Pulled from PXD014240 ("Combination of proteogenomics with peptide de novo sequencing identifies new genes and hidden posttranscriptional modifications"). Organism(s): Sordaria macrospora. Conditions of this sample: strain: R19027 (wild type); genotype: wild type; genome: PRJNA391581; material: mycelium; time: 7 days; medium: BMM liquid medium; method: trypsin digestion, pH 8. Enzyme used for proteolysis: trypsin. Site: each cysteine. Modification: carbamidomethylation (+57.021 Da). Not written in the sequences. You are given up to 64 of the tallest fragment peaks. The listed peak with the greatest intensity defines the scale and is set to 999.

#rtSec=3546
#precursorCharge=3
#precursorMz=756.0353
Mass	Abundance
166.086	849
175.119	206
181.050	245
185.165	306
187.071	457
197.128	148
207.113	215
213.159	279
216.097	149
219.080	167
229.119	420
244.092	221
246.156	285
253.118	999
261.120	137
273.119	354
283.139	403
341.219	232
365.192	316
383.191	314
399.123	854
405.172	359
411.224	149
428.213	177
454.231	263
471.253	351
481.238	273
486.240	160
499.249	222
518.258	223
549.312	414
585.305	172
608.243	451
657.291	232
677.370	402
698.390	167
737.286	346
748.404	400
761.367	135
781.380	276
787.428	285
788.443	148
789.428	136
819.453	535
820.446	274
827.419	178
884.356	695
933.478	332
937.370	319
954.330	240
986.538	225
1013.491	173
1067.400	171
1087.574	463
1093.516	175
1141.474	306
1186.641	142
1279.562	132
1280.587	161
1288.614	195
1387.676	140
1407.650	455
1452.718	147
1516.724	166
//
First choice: NLHLAQAANCGEQIVEIGSGAN
Assignment confidence: 99%
Next best: none found
Mods: only the fixed ones
Formula: C93H152N30O34S
Calculated monoisotopic mass: 2265.0808 Da
Intensity explained: 29%
Termini: one end was not made by the enzyme
Order taken from the database: N1-H3, L4-A5, G11-E12, I14-E16, G18-S19, G20-N22
Matched peaks: 187.071 y2-NH3 | 216.097 SGA internal | 244.092 y3-NH3 | 261.120 y3 | 273.119 GSGA internal | 341.219 QIV internal | 365.192 b3 | 405.172 y5 | 428.213 GEQI internal | 518.258 y6 | 549.312 b5 | 677.370 b6 | 748.404 b7 | 819.453 b8 | 933.478 b9 | 1093.516 b10 | 1279.562 b12 | 1407.650 b13